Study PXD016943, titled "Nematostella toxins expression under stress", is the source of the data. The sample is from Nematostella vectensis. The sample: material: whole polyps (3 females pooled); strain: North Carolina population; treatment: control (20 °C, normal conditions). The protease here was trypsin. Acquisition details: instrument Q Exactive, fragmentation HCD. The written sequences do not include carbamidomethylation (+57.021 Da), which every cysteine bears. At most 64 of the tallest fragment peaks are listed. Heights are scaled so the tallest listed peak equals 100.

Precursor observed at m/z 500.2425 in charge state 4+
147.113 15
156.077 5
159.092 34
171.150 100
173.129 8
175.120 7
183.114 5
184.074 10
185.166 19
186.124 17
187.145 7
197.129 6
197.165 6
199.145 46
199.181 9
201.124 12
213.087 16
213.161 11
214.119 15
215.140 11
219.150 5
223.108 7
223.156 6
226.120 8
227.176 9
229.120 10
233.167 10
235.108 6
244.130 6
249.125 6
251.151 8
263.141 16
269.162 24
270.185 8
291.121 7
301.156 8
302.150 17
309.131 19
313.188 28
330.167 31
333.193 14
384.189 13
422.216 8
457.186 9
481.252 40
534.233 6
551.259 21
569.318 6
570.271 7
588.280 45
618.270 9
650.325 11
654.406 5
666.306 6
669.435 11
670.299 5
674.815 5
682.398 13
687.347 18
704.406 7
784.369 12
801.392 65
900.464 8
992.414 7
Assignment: GNHIEVLDKEDDNWWK
Conf.: 99%
Next best: -
Calculated monoisotopic mass: 1996.9279 Da
Precursor error: +6.5 ppm
Explained intensity: 17%
Bond coverage: 8 of 15
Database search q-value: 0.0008
Protein match: SH3 domain-containing protein (NEMVEDRAFT_v1g195585, A7T2F6)
Taxon: Nematostella vectensis
Neutral mass: 1996.941 Da
Peak identities: 159.092 Imm-W | 551.259 b5 | 309.131 b3 | 147.113 y1 | 333.193 y2 | 650.325 b6 | 618.270 y9^2 | 422.216 b4 | 992.414 y7 | 291.121 b3-H2O | 534.233 b5-NH3 | 666.306 y10-NH3^2 | 674.815 y10^2